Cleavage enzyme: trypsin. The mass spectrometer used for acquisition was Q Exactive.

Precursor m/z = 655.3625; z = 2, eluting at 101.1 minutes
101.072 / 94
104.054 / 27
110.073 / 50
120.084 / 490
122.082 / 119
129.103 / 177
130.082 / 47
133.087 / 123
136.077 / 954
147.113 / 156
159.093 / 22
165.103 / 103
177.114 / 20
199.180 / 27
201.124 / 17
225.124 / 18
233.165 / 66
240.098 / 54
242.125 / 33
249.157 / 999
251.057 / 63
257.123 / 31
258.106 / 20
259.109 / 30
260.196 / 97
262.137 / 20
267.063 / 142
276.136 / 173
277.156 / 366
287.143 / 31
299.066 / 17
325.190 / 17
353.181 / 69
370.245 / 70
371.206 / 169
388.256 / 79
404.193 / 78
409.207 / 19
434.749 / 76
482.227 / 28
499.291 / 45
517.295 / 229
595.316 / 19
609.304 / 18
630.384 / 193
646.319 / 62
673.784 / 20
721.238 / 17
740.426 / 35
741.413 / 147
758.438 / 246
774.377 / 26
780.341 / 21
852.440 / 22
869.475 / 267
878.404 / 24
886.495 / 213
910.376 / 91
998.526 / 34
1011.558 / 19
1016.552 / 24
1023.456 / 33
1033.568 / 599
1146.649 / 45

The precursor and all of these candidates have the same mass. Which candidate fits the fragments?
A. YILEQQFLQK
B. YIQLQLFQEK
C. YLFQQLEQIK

Option C: YLFQQLEQIK.

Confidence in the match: 0.99
Peak identities: 249.157 (a2+), 136.077 (imm. Y), 1033.568 (y8+), 120.084 (imm. F), 277.156 (b2+), 869.475 (y7-NH3+), 758.438 (y6+), 517.295 (y4+), 886.495 (y7+), 630.384 (y5+), 129.103 (y1-H2O+), 276.136 (int. FQ), 371.206 (y6-NH3++), 147.113 (y1+), 741.413 (y6-NH3+), 260.196 (y2+), 101.072 (imm. Q), 388.256 (y3+), 404.193 (int. FQQ), 434.749 (y7-H2O++), 370.245 (y3-H2O+), 240.098 (int. EQ-H2O), 499.291 (y4-H2O+), 1146.649 (y9+), 740.426 (y6-H2O+), 257.123 (int. QQ), 1016.552 (y8-NH3+), 258.106 (int. EQ)